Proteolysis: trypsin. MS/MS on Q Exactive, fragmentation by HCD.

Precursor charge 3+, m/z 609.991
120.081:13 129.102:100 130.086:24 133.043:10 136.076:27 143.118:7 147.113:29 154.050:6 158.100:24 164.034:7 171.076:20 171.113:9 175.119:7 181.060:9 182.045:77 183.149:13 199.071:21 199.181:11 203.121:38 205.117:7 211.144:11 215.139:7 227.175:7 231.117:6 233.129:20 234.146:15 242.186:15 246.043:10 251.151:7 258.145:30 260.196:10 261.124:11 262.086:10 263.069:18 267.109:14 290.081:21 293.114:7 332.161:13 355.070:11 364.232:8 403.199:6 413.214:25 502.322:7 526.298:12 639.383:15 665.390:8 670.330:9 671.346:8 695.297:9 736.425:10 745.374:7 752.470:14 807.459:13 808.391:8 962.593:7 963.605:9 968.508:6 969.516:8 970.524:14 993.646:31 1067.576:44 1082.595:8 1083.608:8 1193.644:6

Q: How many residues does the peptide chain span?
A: A total of 16 residues.

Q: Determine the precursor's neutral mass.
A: Multiplying (m/z − 1.00728) by 3 gives a neutral mass of 1826.951 Da.

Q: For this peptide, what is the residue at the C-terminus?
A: Lysine, written K.

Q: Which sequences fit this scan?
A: DM[Oxidation]SGLLKPYAAYELIK
Confidence: 99%

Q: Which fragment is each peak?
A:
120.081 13 n/a
129.102 100 y1-18
130.086 24 y1-17
133.043 10 n/a
136.076 27 Imm-Y
143.118 7 n/a
147.113 29 y1
154.050 6 n/a
158.100 24 n/a
164.034 7 n/a
171.076 20 n/a
171.113 9 n/a
175.119 7 n/a
181.060 9 n/a
182.045 77 n/a
183.149 13 n/a
199.071 21 b2-64
199.181 11 n/a
203.121 38 n/a
205.117 7 n/a
211.144 11 n/a
215.139 7 n/a
227.175 7 n/a
231.117 6 n/a
233.129 20 n/a
234.146 15 n/a
242.186 15 y2-18
246.043 10 n/a
251.151 7 n/a
258.145 30 internal SGL
260.196 10 y2
261.124 11 n/a
262.086 10 n/a
263.069 18 b2
267.109 14 n/a
290.081 21 n/a
293.114 7 n/a
332.161 13 internal PYA
355.070 11 n/a
364.232 8 n/a
403.199 6 internal PYAA
413.214 25 n/a
502.322 7 y4
526.298 12 n/a
639.383 15 n/a
665.390 8 y5
670.330 9 n/a
671.346 8 n/a
695.297 9 n/a
736.425 10 y6
745.374 7 n/a
752.470 14 n/a
807.459 13 y7
808.391 8 n/a
962.593 7 n/a
963.605 9 n/a
968.508 6 n/a
969.516 8 n/a
970.524 14 y8
993.646 31 n/a
1067.576 44 y9
1082.595 8 n/a
1083.608 8 n/a
1193.644 6 n/a

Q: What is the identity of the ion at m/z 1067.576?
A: m/z 1067.576 is identified as y9, representing the last 9 residues (PYAAYELIK), charge 1+.

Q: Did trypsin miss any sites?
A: No, none.

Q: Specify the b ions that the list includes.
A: b2.